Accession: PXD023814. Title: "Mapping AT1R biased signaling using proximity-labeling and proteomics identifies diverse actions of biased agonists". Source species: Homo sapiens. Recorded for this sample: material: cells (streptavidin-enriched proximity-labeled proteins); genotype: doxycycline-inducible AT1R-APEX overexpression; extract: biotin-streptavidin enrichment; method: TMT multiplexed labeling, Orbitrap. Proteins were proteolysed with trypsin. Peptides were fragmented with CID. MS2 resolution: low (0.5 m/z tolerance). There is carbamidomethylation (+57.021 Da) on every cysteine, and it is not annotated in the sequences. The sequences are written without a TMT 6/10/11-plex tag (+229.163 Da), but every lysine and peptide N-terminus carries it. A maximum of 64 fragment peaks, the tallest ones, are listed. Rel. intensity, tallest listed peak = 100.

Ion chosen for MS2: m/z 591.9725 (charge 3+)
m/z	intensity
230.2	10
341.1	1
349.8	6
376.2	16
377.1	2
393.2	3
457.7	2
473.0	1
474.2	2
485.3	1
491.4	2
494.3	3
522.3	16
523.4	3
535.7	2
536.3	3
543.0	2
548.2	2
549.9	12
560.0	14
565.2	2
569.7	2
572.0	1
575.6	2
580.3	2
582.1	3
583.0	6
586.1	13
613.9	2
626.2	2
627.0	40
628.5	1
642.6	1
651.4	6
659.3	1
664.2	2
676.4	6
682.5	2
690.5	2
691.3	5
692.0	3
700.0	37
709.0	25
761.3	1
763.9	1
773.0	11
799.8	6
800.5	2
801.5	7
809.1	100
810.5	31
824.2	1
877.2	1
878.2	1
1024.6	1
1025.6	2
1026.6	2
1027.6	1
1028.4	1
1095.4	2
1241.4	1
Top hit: YEPAAVSEQGDK with a sodium ion in place of a proton (+21.982 Da) (unlocalised)
Estimated confidence: fairly high, 90%
Labelled peaks: y10^2+ at 627.0; b11^2+ at 700.0; y5-17 at 810.5; b2 at 522.3; y1 at 376.2; precursor-18^3+ at 586.1; b8^2+ at 549.9; y4 at 676.4; a2 at 494.3; b2 13C at 523.4; b1 at 393.2; y11-18^2+ at 682.5; b9^2+ at 613.9; y8^2+ at 543.0; y1 13C at 377.1